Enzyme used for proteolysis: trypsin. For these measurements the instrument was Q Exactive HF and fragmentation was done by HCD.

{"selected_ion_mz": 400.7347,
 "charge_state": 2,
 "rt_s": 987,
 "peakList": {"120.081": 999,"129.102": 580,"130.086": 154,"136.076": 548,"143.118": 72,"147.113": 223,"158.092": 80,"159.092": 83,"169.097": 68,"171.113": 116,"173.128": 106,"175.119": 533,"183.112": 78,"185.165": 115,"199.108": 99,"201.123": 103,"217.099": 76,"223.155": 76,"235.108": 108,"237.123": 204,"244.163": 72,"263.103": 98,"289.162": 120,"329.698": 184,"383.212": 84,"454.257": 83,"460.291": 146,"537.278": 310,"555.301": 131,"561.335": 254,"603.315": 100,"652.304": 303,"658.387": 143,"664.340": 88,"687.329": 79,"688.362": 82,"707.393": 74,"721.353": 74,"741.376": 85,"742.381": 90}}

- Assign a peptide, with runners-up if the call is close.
  AAPTLTAR
Confidence in the match: 0.99

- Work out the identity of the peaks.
  y1+ 175.119
y4+ 460.291
y5+ 561.335
y6+ 658.387
y6++ 329.698
y1-NH3+ 158.092